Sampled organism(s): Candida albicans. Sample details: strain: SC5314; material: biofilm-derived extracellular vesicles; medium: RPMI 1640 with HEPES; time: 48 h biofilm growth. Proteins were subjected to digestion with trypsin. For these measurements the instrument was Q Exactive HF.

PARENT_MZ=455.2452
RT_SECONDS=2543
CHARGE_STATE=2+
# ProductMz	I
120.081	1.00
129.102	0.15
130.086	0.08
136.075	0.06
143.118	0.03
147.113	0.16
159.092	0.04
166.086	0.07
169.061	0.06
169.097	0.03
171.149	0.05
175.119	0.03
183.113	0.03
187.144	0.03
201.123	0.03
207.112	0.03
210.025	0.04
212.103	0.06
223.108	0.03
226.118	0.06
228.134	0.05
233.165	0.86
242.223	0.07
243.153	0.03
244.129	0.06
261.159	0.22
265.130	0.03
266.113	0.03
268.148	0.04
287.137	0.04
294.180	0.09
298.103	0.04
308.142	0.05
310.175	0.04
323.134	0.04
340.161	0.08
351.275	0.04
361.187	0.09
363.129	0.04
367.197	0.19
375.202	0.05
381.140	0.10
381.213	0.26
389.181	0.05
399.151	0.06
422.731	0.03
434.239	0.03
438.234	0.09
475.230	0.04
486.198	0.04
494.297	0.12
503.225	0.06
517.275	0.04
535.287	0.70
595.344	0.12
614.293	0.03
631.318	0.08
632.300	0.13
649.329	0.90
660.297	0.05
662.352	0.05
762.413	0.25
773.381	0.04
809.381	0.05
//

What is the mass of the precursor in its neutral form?
Computed: 908.476 Da. Method: (m/z − 1.00728) × 2.

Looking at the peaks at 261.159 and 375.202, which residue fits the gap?
The residue mass of asparagine (N) is 114.043, which matches the gap of 114.043.

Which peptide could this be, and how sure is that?
FLNPAGYK
Estimated confidence: almost certain
Runners-up: n/a

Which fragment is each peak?
120.081: imm. F, 129.102: y1-H2O, 130.086: y1-NH3, 136.075: imm. Y, 147.113: y1, 169.097: internal PA, 212.103: internal NP, 226.118: internal PAG, 228.134: internal LN, 233.165: a2, 261.159: b2, 268.148: y5++, 310.175: y2, 340.161: internal NPAG, 367.197: y3, 375.202: b3, 389.181: internal PAGY, 438.234: y4, 535.287: y5, 632.300: y6-NH3, 649.329: y6, 762.413: y7

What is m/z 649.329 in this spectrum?
At m/z 649.329 the ion is y6, which denotes the last 6 residues (NPAGYK), charge 1+.

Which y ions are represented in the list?
y1, y2, y3, y4, y5, y6 and y7.

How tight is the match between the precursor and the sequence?
The m/z calculates to 455.2451, so the error is +0.3 ppm.

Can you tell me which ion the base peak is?
Ion imm. F is the peak at m/z 120.081: the immonium ion of phenylalanine.